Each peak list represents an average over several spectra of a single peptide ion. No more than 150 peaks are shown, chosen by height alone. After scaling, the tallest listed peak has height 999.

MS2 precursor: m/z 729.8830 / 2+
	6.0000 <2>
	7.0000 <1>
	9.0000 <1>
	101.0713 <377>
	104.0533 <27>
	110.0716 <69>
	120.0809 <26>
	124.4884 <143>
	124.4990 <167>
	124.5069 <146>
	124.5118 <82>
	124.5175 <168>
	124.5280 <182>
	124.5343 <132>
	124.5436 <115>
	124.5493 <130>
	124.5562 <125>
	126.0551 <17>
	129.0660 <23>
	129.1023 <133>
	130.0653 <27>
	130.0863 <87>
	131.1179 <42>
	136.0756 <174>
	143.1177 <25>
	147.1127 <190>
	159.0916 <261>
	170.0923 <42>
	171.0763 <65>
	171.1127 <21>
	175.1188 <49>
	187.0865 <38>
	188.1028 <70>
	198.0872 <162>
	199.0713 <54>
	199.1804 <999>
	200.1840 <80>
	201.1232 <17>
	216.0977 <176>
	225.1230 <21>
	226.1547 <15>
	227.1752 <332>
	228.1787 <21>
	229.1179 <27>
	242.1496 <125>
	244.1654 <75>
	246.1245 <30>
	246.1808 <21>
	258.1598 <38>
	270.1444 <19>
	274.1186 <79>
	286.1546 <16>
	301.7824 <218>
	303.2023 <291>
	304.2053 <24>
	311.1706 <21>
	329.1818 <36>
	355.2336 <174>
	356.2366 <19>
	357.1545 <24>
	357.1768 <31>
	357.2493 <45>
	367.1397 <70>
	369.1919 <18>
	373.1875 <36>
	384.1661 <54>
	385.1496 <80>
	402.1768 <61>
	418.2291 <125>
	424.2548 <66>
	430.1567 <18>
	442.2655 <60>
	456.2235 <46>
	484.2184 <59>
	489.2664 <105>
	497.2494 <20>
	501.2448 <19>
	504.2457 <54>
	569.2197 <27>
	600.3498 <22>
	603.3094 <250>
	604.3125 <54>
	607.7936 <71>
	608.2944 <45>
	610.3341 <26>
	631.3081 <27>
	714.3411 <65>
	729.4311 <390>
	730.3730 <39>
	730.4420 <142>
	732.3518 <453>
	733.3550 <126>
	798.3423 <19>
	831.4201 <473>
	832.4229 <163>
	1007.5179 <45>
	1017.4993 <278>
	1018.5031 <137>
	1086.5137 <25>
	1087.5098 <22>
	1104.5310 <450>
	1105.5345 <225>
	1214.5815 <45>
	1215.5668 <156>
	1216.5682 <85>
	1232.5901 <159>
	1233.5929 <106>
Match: LIQSWVENADGVK [0.99]
PTMs: none
Calculated monoisotopic mass: 1457.7514 Da
Bond coverage: 11 of 12
From protein: Chaperone protein FimC (fimC, P31697)
Protein positions: 68-80
Organism: Escherichia coli
Ions assigned: 101.0713 imm(Q) | 129.1023 y1-H2O | 130.0863 y1-NH3 | 147.1127 y1 | 159.0916 imm(W) | 188.1028 internal QS-CO | 198.0872 internal QS-H2O | 199.1804 a2 | 200.1840 a2+i | 201.1232 internal VE-CO | 216.0977 internal QS | 227.1752 b2 | 228.1787 b2+i | 229.1179 internal VE | 242.1496 internal IQ | 246.1245 internal SW-CO | 246.1808 y2 | 258.1598 internal WV-CO | 274.1186 internal SW | 286.1546 internal WV | 303.2023 y3 | 304.2053 y3+i | 311.1706 internal IQS-H2O | 329.1818 internal IQS | 355.2336 b3 | 356.2366 b3+i | 373.1875 internal SWV | 384.1661 internal QSW-H2O | 402.1768 internal QSW | 418.2291 y4 | 424.2548 b4-H2O | 430.1567 internal ENAD | 442.2655 b4 | 489.2664 y5 | 501.2448 internal QSWV | 603.3094 y6 | 604.3125 y6+i | 607.7936 y11-H2O^2 | 608.2944 y11-H2O^2+i | 610.3341 b5-H2O | 714.3411 y7-H2O | 732.3518 y7 | 733.3550 y7+i | 831.4201 y8 | 832.4229 y8+i | 1017.4993 y9 | 1018.5031 y9+i | 1086.5137 y10-H2O | 1087.5098 y10-H2O+i | 1104.5310 y10 | 1105.5345 y10+i | 1214.5815 y11-H2O | 1215.5668 y11-NH3 | 1216.5682 y11-NH3+i | 1232.5901 y11 | 1233.5929 y11+i

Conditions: Sample species: Escherichia coli. The method of fragmentation was HCD.